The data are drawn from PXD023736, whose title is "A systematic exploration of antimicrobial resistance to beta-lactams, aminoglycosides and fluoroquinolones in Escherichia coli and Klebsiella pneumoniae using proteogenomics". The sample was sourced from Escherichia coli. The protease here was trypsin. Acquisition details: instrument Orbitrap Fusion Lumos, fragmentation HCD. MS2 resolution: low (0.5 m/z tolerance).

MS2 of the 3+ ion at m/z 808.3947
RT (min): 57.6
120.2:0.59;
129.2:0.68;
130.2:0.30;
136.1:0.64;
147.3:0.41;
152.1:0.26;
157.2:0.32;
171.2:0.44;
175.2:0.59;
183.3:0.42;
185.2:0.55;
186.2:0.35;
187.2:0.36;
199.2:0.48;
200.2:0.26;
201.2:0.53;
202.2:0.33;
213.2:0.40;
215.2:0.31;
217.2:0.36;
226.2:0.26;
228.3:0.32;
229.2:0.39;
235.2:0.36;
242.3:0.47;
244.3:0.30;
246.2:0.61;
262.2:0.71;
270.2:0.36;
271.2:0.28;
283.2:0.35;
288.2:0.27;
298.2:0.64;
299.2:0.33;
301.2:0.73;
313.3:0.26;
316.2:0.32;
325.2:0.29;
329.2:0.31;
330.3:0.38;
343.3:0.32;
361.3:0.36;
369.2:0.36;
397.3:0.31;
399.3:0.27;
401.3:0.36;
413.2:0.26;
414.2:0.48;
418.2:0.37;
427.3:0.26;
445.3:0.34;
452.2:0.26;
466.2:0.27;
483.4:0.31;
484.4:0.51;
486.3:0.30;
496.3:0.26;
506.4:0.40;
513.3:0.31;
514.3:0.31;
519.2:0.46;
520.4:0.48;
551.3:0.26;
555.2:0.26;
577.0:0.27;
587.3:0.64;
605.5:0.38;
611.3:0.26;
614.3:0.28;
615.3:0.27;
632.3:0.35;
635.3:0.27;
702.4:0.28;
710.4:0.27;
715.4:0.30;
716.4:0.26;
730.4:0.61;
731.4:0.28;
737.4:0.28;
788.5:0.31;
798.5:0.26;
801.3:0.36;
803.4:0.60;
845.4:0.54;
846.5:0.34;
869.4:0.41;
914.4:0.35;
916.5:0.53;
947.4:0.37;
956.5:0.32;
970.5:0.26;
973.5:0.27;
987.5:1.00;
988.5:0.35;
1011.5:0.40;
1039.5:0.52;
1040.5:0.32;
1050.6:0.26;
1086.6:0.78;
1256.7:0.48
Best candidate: NSVLVDNGDLIQGSPLADYM[Oxidation]SAK
Estimated confidence: confident
PTMs: oxidation on M20
Elemental formula: C103H167N27O38S
Cleavages seen: 9 of 22
Protein: 2',3'-cyclic-nucleotide 2'-phosphodiesterase/3'-nucleotidase (cpdB, P08331)
Organism: Escherichia coli
Annotated peaks: 129.2 -> y1-H2O, 136.1 -> imm Y, 147.3 -> y1, 288.2 -> y3-NH3, 301.2 -> b3, 414.2 -> b4, 452.2 -> y4, 496.3 -> b5-NH3, 513.3 -> b5, 611.3 -> b6-NH3, 635.3 -> b12++, 730.4 -> y6, 731.4 -> y6 13C, 801.3 -> y7, 914.4 -> y8 or b9, 1011.5 -> y9